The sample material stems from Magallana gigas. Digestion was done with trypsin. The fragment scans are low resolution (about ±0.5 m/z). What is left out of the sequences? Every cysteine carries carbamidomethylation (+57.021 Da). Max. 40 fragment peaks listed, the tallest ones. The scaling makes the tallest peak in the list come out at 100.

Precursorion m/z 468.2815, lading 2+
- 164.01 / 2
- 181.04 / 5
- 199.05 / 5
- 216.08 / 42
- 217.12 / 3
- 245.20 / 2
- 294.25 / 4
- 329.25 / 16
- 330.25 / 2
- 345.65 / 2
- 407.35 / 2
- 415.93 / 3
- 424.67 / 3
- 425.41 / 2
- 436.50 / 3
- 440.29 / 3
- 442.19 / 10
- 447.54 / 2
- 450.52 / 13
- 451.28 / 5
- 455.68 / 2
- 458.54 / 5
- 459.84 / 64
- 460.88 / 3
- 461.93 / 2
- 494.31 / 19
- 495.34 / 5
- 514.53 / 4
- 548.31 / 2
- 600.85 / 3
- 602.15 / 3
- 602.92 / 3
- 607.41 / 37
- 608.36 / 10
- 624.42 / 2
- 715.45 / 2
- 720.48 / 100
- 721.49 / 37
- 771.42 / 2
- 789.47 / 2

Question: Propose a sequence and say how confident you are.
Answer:
#1 SQLLSIFK (confidence 0.99)

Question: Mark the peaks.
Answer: y6 720.48 | b2 216.08 | y6+i 721.49 | y5 607.41 | y4 494.31 | b3 329.25 | y5+i 608.36 | b4 442.19 | y4+i 495.34 | b2-17 199.05 | y2 294.25 | b7-18 771.42 | y3 407.35 | b7 789.47 | b6-18 624.42

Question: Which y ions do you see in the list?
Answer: y2, y3, y4, y5 and y6.

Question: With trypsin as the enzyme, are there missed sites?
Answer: There are none.

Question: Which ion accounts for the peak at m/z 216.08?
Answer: What appears at m/z 216.08 is b2, namely the first 2 residues (SQ), charge 1+.